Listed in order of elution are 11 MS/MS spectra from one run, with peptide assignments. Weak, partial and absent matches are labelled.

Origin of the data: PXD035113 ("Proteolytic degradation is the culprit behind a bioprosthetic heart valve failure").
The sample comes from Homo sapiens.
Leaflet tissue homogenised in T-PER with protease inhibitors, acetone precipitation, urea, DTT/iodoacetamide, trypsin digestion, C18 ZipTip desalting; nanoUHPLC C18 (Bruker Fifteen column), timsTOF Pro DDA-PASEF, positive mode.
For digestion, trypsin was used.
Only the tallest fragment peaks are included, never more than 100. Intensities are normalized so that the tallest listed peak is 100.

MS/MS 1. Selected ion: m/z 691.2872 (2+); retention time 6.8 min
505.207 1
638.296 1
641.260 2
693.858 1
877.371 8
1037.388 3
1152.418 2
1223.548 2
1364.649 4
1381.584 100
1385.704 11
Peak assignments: 877.371 is y7, 1037.388 is y8 +C(cam), 1152.418 is y9 +D, 505.207 is b4
Candidate: TKDC(cam)PSPC(cam)TC(cam)R (confidence 90%)
Calculated mass: 1380.5584 Da
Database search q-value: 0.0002
Protein match: Platelet glycoprotein IX (GP9, P14770)
Order not shown by the fragments: T1-K2, P5-R11

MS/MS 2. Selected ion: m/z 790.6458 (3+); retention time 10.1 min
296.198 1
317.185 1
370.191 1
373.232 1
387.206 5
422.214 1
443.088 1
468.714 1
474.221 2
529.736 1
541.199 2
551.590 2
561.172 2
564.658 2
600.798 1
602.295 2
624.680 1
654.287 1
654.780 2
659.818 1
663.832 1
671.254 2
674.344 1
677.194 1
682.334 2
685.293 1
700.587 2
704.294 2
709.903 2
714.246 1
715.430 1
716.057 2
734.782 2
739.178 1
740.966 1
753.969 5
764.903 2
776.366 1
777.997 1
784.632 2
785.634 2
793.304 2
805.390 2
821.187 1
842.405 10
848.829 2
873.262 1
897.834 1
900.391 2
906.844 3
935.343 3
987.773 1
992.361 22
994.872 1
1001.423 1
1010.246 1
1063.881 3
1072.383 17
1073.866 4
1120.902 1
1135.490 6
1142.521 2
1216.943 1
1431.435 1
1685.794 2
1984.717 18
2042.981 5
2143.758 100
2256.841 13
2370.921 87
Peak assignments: 734.782 is y12 2+, 906.844 is y15 2+ +DND, 935.343 is y16 2+ +G, 992.361 is y17 2+ +N, 2143.758 is y18 +C(cam), 1072.383 is y18 2+, 2256.841 is y19 +L, 387.206 is b3 +LLC(cam), 474.221 is y3-NH3, 897.834 is y15-H2O 2+, 1063.881 is y18-NH3 2+, 784.632 is precursor-H2O 3+
Candidate: LLC(cam)NGDNDC(cam)GDQSDEAN(deam)C(cam)RR (confidence 15%) or LLC(cam)N(deam)GDNDC(cam)GDQSDEANC(cam)RR (confidence 15%) or LLC(cam)NGDN(deam)DC(cam)GDQSDEANC(cam)RR (confidence 10%) or LLC(cam)NGDNDC(cam)GDQ(deam)SDEANC(cam)RR (confidence 10%)
The fragments leave the site open.

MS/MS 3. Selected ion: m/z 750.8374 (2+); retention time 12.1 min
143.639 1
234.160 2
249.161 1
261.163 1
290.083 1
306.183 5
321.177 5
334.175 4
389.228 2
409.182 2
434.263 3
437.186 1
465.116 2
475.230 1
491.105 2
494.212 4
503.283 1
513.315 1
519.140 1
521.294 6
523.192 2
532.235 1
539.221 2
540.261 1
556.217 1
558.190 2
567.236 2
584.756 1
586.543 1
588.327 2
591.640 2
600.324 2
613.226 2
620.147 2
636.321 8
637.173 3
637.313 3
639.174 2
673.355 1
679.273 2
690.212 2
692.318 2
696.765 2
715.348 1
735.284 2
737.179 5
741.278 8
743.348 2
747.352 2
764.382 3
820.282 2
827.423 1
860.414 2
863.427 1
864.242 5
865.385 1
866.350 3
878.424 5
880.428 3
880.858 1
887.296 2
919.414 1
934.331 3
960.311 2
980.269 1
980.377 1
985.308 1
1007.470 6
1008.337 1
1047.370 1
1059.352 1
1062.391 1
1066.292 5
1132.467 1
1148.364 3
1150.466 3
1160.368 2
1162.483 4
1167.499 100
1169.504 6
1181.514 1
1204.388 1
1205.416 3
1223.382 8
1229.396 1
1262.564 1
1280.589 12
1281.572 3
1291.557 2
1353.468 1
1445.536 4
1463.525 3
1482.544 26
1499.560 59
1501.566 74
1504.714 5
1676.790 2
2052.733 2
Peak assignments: 321.177 is y3 +SSK, 434.263 is y4 +I, 521.294 is y5 +S, 636.321 is y6 +D, 764.382 is y7 +Q, 878.424 is y8 +N, 1007.470 is y9 +E, 1167.499 is y10 +C(cam), 1280.589 is y11 +I, 334.175 is b2 +(cam)-YI, 494.212 is b3 +C(cam), 980.377 is b7, 503.283 is y5-H2O, 747.352 is y7-NH3, 860.414 is y8-H2O, 1150.466 is y10-NH3, 1262.564 is y11-H2O, 1162.483 is b9-H2O, 306.183 is a2
Candidate: (cam)-YIC(cam)ENQDSISSK (confidence 85%)
Calculated mass: 1499.6562 Da
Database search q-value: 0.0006
Protein match: Albumin (ALB, P02768)
Order not shown by the fragments: S10-K12

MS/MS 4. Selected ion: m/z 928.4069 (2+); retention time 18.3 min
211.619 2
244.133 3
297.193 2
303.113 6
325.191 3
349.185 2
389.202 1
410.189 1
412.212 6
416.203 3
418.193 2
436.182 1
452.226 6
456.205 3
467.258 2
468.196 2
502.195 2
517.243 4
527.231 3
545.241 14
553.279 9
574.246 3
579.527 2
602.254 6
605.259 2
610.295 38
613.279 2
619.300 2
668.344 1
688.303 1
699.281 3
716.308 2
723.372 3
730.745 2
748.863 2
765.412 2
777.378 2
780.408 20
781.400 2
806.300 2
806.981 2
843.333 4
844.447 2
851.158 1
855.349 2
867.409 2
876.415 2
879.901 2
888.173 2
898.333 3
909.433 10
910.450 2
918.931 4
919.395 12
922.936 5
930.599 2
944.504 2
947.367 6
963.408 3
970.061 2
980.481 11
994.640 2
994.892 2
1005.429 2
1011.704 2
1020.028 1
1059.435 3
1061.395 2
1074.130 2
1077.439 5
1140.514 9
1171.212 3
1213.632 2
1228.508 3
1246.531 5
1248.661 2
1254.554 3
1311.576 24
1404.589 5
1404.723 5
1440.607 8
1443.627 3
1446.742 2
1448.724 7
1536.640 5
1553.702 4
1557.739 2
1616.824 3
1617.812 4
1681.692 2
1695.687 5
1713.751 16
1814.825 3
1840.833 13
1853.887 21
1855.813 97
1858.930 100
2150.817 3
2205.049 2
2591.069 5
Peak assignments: 452.226 is y3 +NYR, 553.279 is y4 +T, 610.295 is y5 +G, 723.372 is y6 +L, 780.408 is y7 +G, 909.433 is y8 +E, 980.481 is y9 +A, 1140.514 is y10 +C(cam), 1254.554 is y11 +N, 1311.576 is y12 +G, 1440.607 is y13 +E, 1553.702 is y14 +L, 1713.751 is y15 +C(cam), 303.113 is b3 +AAC(cam), 416.203 is b4 +L, 545.241 is b5 +E, 602.254 is b6 +G, 716.308 is b7 +N, 947.367 is b9 +C(cam)A, 1246.531 is b12 +EGL, 1404.589 is b14 +GT, 1681.692 is b16 +NY, 527.231 is b5-H2O, 699.281 is b7-NH3, 1228.508 is b12-H2O, 517.243 is a5, 919.395 is precursor-H2O 2+, 1855.813 is precursor, 436.182 is GTNY internal
Candidate: AAC(cam)LEGNC(cam)AEGLGTNYR (confidence 99%)
Calculated mass: 1854.7989 Da
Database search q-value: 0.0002
Protein match: Prothrombin (F2, P00734)
Order not shown by the fragments: N15-Y16

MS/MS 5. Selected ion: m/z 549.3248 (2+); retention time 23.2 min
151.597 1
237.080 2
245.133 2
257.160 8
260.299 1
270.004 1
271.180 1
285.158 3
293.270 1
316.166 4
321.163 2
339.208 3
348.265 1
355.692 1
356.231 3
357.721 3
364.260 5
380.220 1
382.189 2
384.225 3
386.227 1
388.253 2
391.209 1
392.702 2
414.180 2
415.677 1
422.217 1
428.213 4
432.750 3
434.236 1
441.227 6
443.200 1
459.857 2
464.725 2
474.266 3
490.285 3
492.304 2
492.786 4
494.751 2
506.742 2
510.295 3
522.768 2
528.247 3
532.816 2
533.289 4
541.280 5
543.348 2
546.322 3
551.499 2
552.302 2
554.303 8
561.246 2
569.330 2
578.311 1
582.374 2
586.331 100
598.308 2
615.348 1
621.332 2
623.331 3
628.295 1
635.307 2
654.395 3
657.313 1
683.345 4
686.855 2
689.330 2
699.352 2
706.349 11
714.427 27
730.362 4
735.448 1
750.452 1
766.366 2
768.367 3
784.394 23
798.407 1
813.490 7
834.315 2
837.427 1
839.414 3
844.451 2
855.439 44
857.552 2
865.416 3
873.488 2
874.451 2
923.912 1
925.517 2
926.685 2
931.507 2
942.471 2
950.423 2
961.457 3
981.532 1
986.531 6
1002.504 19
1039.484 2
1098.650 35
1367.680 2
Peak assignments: none made
Candidate: not identified

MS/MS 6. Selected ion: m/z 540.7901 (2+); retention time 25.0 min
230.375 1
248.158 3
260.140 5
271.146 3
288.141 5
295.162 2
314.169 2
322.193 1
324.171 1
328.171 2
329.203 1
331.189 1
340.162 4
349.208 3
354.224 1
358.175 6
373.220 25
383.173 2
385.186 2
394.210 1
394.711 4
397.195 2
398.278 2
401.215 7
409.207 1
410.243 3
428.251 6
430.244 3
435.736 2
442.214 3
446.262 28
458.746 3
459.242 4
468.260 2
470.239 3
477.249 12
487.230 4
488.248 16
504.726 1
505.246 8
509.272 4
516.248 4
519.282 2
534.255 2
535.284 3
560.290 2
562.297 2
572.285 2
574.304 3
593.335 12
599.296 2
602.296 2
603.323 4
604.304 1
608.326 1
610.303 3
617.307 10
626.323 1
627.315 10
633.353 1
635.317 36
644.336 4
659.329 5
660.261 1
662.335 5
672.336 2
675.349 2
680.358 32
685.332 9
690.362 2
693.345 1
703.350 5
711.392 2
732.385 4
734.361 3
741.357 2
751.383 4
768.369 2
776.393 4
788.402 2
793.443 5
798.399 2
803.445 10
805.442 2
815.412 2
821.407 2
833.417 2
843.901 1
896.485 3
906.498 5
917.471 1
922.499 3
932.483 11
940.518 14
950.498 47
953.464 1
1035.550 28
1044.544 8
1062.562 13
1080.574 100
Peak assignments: none made
Candidate: no confident match

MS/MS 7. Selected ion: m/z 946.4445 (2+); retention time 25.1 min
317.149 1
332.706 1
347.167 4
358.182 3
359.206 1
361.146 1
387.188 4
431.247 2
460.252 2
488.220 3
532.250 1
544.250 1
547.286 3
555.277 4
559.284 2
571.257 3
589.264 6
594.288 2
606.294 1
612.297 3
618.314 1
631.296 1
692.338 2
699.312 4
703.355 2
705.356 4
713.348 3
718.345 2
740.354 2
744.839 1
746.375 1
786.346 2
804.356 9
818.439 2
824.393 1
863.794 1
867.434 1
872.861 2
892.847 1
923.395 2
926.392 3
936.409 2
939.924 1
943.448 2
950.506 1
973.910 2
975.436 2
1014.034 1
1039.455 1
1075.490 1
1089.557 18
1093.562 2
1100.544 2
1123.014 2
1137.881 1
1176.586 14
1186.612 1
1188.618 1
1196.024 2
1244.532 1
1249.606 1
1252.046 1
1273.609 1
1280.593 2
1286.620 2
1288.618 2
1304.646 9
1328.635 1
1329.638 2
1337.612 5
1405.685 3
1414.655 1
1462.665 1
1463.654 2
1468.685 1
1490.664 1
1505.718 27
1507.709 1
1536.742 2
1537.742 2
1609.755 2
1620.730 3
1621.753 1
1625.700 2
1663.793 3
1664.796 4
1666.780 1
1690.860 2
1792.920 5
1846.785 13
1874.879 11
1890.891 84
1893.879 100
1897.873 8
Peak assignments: 359.206 is y3 +PSR, 559.284 is y5 +EA, 1280.593 is y11, 1337.612 is y12 +G, 1505.718 is y14 +PA, 1620.730 is y15 +D, 387.188 is b4, 555.277 is b6 +PA, 612.297 is b7 +G, 744.839 is y14-NH3 2+, 594.288 is b7-H2O
Candidate: TGLDPAGPNFEYAEAPSR (confidence 85%)
Calculated mass: 1890.8748 Da
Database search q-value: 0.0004
Protein match: Lipoprotein lipase (LPL, P06858)
Order not shown by the fragments: T1-L3, P5-A6, P8-A13, E14-A15, P16-R18

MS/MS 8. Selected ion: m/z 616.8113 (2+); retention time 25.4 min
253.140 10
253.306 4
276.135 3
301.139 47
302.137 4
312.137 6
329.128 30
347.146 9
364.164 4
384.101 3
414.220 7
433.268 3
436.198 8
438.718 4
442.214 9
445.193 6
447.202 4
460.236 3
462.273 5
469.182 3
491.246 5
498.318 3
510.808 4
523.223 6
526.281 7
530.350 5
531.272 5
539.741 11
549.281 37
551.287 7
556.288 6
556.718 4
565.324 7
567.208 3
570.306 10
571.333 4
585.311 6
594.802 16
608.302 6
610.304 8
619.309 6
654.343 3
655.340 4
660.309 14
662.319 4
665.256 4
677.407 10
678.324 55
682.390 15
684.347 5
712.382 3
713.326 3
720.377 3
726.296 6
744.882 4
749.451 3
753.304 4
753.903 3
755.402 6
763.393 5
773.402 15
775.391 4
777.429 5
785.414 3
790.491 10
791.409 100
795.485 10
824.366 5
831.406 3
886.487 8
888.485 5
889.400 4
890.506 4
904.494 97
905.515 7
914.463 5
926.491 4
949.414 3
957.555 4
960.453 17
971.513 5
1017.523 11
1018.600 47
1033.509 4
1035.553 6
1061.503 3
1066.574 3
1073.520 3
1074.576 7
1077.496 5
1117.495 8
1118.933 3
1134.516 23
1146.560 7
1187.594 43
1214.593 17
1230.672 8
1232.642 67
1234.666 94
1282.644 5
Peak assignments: 436.198 is y3 +C(cam)TR, 549.281 is y4 +I, 678.324 is y5 +E, 791.409 is y6 +L, 904.494 is y7 +I, 329.128 is b3 +NT(-h2o)M, 442.214 is b4 +I, 684.347 is b6 +LE, 531.272 is y4-H2O, 660.309 is y5-H2O, 773.402 is y6-H2O, 886.487 is y7-H2O, 1017.523 is y8-H2O, 414.220 is a4, 608.302 is precursor-NH3 2+
Candidate: NT(-h2o)MILEIC(cam)TR (confidence 80%)

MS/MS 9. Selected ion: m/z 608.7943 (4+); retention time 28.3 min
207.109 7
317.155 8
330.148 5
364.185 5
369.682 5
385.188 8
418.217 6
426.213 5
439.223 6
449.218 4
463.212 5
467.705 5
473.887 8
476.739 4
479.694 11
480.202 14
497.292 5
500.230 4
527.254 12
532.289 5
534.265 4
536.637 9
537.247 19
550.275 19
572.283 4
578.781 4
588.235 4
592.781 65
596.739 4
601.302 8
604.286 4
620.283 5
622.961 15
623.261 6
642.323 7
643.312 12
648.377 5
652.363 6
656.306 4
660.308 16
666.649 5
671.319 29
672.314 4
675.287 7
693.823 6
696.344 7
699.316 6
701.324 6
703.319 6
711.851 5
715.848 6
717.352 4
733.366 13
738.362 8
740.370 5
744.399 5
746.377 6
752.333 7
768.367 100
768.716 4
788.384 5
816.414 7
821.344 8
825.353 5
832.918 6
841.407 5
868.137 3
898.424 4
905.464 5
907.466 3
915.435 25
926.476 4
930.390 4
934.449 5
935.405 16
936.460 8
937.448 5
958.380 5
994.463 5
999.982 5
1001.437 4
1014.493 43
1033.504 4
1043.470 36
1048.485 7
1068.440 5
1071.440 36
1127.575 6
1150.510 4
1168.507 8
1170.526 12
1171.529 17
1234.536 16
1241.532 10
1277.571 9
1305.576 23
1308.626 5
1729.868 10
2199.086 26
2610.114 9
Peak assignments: 439.223 is y3 +YTR, 671.319 is y5 +YS(-h2o), 768.367 is y6 +P, 915.435 is y7 +F, 1014.493 is y8 +V, 1127.575 is y9 +I, 740.370 is y12 2+ +SQH, 622.961 is y15 3+ +HSY, 666.649 is y16 3+ +M, 733.366 is y18 3+ +IS, 703.319 is b6, 1168.507 is b10, 1305.576 is b11 +H, 898.424 is y7-NH3, 449.218 is y7-H2O 2+, 935.405 is b8-H2O, 1150.510 is b10-H2O, 701.324 is b12-NH3 2+, 207.109 is a2, 1277.571 is a11, 604.286 is precursor-H2O 4+, 364.185 is YIS internal
Candidate: AYISMHSYSQHIVFPYS(-h2o)YTR (confidence 70%) or AYISMHSYSQHIVFPYSYT(-h2o)R (confidence 15%)
The fragments leave the site open.
Protein match: Carboxypeptidase B2 (CPB2, Q96IY4)

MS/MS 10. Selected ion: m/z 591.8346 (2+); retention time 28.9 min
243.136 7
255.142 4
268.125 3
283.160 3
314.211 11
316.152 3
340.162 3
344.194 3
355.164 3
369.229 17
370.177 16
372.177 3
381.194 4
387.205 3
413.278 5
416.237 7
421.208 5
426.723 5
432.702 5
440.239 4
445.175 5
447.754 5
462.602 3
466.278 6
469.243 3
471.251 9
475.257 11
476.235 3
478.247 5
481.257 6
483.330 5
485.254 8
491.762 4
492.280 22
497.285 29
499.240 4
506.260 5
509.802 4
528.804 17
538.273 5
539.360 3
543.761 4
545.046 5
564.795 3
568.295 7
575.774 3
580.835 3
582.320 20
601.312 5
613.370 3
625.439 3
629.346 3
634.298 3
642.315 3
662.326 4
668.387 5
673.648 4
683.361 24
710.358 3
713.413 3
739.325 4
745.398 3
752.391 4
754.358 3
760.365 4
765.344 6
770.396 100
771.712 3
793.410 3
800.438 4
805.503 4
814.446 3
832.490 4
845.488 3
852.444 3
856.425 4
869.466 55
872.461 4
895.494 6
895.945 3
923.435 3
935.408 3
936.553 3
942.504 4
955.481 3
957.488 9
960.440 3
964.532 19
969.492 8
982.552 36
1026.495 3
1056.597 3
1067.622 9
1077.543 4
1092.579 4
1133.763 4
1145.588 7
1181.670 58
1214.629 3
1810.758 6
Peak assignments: 369.229 is y3 +PPR, 497.285 is y4 +Q, 683.361 is y5 +W, 770.396 is y6 +S, 869.466 is y7 +V, 982.552 is y8 +L, 314.211 is b3 +SLL, 413.278 is b4 +V, 814.446 is b7 +SWQ, 255.142 is y2-NH3, 752.391 is y6-H2O, 852.444 is y7-NH3, 426.723 is y7-NH3 2+, 964.532 is y8-H2O, 668.387 is b6-H2O
Candidate: SLLVSWQPPR (confidence 99%)
Calculated mass: 1181.6557 Da
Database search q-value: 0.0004
Protein match: Fibronectin (FN1, P02751)
Order not shown by the fragments: S1-L2, P8-R10

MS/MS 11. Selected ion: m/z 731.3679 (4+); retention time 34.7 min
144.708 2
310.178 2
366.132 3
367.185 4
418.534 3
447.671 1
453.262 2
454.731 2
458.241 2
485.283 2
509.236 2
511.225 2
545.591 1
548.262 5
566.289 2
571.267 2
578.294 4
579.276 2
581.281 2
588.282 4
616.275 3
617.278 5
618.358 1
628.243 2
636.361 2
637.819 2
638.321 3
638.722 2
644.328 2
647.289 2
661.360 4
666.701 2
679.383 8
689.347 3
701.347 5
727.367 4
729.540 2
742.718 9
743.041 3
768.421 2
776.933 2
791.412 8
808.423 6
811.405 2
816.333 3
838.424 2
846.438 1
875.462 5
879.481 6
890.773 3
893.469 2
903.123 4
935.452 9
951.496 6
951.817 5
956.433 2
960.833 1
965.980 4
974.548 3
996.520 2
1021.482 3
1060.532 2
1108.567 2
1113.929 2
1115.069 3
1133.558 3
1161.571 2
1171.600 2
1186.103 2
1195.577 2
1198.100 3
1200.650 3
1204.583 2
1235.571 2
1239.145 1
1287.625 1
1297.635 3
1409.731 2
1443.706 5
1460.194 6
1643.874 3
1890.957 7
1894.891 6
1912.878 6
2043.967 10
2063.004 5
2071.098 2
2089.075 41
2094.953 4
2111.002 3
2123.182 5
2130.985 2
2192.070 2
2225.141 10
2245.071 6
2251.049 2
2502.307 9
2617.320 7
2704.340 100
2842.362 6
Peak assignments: 310.178 is y2 +YK, 566.289 is y5 +QAG, 679.383 is y6 +L, 879.481 is y8 +SL, 996.520 is y18 2+, 2089.075 is y19 +P, 742.718 is y20 3+ +H, 2502.307 is y22 +YI, 2617.320 is y23 +D, 2704.340 is y24 +S, 2043.967 is b18, 2130.985 is b19 +S, 2071.098 is y19-H2O, 366.132 is SDY internal, 458.241 is RETA internal
Candidate: AFSDYIHPVC(cam)LPDRETAASLLQAGYK (confidence 60%)